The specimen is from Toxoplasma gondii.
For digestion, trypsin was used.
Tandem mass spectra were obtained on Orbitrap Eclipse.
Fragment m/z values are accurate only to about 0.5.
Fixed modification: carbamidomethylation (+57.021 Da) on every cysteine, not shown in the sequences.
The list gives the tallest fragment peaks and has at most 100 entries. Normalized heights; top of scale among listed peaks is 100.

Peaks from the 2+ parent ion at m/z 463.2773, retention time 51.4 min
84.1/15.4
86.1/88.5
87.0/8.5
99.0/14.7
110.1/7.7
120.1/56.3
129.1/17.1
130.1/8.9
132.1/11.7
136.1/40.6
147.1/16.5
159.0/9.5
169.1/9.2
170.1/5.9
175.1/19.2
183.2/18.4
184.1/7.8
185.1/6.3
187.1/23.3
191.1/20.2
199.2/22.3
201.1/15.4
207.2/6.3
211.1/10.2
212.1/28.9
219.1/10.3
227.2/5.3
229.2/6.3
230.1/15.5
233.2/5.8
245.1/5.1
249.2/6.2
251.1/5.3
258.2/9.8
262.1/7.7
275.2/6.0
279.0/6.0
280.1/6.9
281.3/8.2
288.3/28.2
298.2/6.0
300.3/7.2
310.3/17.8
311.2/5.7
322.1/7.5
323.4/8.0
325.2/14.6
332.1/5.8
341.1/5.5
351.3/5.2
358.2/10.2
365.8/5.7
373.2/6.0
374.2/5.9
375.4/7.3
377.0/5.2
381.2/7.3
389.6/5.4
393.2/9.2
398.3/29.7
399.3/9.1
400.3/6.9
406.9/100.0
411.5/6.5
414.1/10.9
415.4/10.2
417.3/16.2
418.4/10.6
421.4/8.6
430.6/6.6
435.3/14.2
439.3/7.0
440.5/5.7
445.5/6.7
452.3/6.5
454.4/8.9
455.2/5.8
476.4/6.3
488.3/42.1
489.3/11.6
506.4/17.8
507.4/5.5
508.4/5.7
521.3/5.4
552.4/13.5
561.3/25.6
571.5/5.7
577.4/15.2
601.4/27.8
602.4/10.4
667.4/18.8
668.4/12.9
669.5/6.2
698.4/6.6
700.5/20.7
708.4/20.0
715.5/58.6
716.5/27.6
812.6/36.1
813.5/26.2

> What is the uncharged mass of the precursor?
Applying (m/z − 1.00728) × 2 yields 924.540 Da.

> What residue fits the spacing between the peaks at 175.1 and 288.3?
A difference of 113.2 is observed; it matches leucine or isoleucine (L/I), residue mass 113.1.

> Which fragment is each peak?
y1 +R = 175.1, y2 +L = 288.3, y3 +E = 417.3, y4 +A = 488.3, y5 +I = 601.4, y6 +N = 715.5, y7 +P = 812.6, y7++ = 406.9, b2 +IP = 211.1, b3 +N = 325.2, a2 = 183.2, p-H2O++ = 454.4, y4 13C = 489.3, y5 13C = 602.4, y6 13C = 716.5

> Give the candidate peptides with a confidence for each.
IPNIAELR
Probability correct: 0.99

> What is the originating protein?
Uncharacterized protein (TGME49_236160, S8GE16), residues 668 to 675.

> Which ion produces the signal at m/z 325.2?
At m/z 325.2: b3, corresponding to the first 3 residues (IPN), charge 1+.